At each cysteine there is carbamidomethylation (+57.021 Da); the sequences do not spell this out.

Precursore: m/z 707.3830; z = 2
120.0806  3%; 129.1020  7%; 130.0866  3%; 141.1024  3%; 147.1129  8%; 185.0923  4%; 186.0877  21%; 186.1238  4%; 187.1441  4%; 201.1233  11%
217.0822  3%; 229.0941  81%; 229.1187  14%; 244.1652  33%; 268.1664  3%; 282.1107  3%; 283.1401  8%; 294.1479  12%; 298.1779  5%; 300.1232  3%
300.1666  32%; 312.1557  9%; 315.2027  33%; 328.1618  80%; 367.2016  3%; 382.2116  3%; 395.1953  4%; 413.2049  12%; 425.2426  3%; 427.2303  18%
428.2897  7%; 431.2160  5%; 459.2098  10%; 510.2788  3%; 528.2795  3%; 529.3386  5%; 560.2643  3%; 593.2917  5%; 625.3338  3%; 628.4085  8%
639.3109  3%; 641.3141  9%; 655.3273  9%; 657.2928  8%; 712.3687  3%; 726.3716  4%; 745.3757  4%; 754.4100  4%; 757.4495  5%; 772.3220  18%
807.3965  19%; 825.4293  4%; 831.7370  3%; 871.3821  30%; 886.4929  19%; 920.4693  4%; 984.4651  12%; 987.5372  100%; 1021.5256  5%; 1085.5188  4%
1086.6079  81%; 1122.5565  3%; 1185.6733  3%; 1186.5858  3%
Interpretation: [Carbamyl]-ANVVTEEVTIAPK (prob. 0.90)
Modified residues: carbamylation on the N-terminus | Molecular formula: C61H104N16O22 | Matched intensity: 68% | Bonds covered: 11 of 12 | Order taken from the database: A1-N2
Fragment annotation: 129.10 [y_1-18] | 130.09 [y_1-17] | 147.11 [y_1] | 201.12 [VT internal] | 229.09 [b_2] | 229.12 [EV internal] | 244.17 [y_2] | 298.18 [y_3-17] | 300.17 [a_3] | 315.20 [y_3] | 328.16 [b_3] | 427.23 [b_4] | 428.29 [y_4] | 459.21 [VTEE internal] | 528.28 [b_5] | 529.34 [y_5] | 628.41 [y_6] | 639.31 [b_6-18] | 757.45 [y_7] | 886.49 [y_8] | 987.54 [y_9] | 1086.61 [y_10] | 1185.67 [y_11]

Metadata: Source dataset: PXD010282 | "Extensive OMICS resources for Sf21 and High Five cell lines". Species in the dataset: Spodoptera frugiperda and Trichoplusia ni. Digestion protease: trypsin. These are deconvoluted peaks, so an ion of higher charge, the precursor included, can appear at its 1+ m/z.